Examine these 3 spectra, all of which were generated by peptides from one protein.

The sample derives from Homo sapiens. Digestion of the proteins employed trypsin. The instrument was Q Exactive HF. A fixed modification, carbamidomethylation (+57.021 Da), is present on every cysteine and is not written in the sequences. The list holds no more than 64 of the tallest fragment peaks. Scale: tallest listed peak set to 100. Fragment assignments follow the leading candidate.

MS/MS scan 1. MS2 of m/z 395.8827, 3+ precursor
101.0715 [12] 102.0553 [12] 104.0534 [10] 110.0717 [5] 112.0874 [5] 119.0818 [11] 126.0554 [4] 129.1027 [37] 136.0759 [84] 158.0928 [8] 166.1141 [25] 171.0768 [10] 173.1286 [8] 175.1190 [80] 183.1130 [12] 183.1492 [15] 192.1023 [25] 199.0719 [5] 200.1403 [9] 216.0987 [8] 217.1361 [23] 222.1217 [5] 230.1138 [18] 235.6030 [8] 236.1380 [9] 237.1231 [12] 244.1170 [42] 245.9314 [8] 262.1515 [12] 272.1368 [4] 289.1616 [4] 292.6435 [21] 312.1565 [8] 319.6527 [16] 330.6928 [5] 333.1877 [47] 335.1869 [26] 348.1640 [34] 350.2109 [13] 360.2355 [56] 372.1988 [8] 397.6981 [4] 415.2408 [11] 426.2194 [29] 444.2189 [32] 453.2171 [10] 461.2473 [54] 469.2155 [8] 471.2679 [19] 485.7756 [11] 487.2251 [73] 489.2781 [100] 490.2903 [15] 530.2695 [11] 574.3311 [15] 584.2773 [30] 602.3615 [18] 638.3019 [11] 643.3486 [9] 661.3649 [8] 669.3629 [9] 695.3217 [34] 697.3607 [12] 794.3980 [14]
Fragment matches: 101.0715 [immonium Q], 102.0553 [immonium E], 112.0874 [immonium R-NH3], 158.0928 [y1-NH3], 175.1190 [y1], 199.0719 [b2-NH3], 216.0987 [b2], 235.6030 [b4-NH3 2+], 236.1380 [y4-H2O 2+], 244.1170 [b4 2+], 272.1368 [internal RD], 292.6435 [b5 2+], 350.2109 [y6 2+], 360.2355 [y3], 372.1988 [b3], 469.2155 [b4-H2O], 471.2679 [y4-H2O], 485.7756 [y8 2+], 487.2251 [b4], 489.2781 [y4], 584.2773 [b5], 602.3615 [y5], 697.3607 [b6]
Sequence: SQRDPLEGKR, secure

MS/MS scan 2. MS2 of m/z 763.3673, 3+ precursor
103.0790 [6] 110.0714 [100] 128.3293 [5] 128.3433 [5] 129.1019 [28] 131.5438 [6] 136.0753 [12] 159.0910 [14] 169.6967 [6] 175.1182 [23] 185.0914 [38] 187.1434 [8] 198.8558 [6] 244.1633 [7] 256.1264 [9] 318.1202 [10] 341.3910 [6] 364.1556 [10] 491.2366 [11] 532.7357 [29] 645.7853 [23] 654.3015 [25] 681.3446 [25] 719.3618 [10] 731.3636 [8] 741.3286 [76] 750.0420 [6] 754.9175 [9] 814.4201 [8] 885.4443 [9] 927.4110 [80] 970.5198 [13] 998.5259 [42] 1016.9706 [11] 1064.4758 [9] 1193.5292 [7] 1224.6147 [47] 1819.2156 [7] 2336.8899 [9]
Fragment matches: 110.0714 [immonium H], 136.0753 [immonium Y], 159.0910 [immonium W], 175.1182 [y1], 185.0914 [b2], 256.1264 [b3], 318.1202 [y2-NH3], 491.2366 [y4], 532.7357 [y8 2+], 645.7853 [y10 2+], 654.3015 [y5], 681.3446 [b13 2+], 741.3286 [y6], 885.4443 [b9], 927.4110 [y7], 998.5259 [b10], 1016.9706 [y17 2+], 1064.4758 [y8], 1193.5292 [y9], 1224.6147 [b12]
Sequence: (+42.01)-AAATVGRDTLPEHWSYGVCR, secure

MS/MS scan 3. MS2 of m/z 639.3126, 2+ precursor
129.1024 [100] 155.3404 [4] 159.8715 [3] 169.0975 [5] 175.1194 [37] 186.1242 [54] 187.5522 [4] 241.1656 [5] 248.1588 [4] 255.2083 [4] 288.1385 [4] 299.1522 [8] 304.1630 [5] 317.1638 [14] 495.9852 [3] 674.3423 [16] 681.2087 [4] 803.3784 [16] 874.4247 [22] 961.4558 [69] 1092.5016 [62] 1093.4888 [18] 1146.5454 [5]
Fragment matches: 169.0975 [b2-NH3], 175.1194 [y1], 186.1242 [b2], 299.1522 [b3-H2O], 304.1630 [y2], 317.1638 [b3], 674.3423 [y5], 803.3784 [y6], 874.4247 [y7], 961.4558 [y8], 1092.5016 [y9]
Sequence: GKMSAEEQLER, secure

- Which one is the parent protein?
  Pleckstrin homology domain-containing family A member 7 (PLEKHA7, Q6IQ23).

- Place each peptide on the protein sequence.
  AAATVGRDTLPEHWSYGVCR (2-21), SQRDPLEGKR (347-356), GKMSAEEQLER (1069-1079).

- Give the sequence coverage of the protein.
  The peptides cover 41 of the 1121 residues, i.e. 4%.